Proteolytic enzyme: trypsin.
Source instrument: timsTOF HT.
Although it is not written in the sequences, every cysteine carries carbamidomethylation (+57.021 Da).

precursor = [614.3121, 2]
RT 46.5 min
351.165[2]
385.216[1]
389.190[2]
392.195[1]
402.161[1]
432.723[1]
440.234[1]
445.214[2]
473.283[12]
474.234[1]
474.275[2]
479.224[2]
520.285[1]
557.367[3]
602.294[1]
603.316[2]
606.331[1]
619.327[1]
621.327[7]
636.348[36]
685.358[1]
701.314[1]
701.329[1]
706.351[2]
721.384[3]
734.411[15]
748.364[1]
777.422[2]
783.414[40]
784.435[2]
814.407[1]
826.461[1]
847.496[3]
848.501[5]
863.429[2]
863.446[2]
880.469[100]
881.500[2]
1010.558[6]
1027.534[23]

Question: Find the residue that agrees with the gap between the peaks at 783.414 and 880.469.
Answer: Gap 97.055: proline (P), residue mass 97.053.

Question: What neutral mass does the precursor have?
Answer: The value is 1226.610 Da, the product of (m/z − 1.00728) and 2.

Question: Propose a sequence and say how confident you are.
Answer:
1. AEFPFYANLR (99%)

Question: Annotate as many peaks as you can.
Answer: y(4)+ 473.28; y(5)+ 636.35; y(6)+ 783.41; y(7)+ 880.47; y(8)+ 1027.53; y(3)-NH3+ 385.22; y(5)-NH3+ 619.33; y(7)-NH3+ 863.45; int. FPF 392.20; int. PFYANL 706.35
Further peaks fit a co-eluting peptide: SGAYLLTLEMK/2 at m/z 613.33, with y(5)+ 621.33; y(6)+ 734.41; y(7)+ 847.50; y(8)+ 1010.56